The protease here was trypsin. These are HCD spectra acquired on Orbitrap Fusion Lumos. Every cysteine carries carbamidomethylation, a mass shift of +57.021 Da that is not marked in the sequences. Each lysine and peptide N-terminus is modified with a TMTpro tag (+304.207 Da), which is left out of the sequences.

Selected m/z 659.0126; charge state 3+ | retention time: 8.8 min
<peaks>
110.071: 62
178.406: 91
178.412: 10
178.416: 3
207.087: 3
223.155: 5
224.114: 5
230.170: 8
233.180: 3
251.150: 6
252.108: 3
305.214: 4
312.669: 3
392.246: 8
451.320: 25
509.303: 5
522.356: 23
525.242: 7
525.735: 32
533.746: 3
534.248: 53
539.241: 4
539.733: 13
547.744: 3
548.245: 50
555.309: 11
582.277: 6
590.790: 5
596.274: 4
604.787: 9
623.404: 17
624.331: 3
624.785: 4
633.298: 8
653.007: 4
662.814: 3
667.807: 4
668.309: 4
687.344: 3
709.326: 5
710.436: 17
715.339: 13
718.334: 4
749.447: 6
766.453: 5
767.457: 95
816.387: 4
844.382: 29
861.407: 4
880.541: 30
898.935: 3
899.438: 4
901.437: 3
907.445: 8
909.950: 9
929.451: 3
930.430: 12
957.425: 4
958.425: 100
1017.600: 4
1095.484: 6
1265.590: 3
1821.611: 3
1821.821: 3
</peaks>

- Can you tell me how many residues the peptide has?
  Residues: 12.

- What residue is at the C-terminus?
  Lysine, written K.

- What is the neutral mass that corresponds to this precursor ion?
  Neutral mass = 3 × (m/z − 1.00728) = 1974.016 Da.

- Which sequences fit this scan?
  SYCENHLGSTAK
Posterior probability: 0.99

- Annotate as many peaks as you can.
  110.071: Imm-H | 223.155: internal-HL-CO | 224.114: internal-NH-CO | 251.150: internal-HL | 252.108: internal-NH | 305.214: cleaved tag | 392.246: b_1 | 451.320: y_1 | 509.303: y_7++ | 522.356: y_2 | 539.241: b_6-H2O++ | 539.733: b_6-NH3++ | 548.245: b_6++ | 555.309: b_2 | 596.274: b_7-NH3++ | 604.787: b_7++ | 623.404: y_3 | 624.785: b_8-NH3++ | 633.298: b_8++ | 653.007: prec-H2O+++ | 667.807: b_9-H2O++ | 668.309: b_9-H2O++ iso1 | 687.344: a_3 | 710.436: y_4 | 715.339: b_3 | 718.334: b_10-H2O++ | 749.447: y_5-H2O | 767.457: y_5 | 816.387: a_4 | 844.382: b_4 | 880.541: y_6 | 930.430: a_5 | 958.425: b_5 | 1017.600: y_7 | 1095.484: b_6 | 1265.590: b_8

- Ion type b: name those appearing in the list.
  b1, b2, b3, b4, b5, b6, b7 and b8.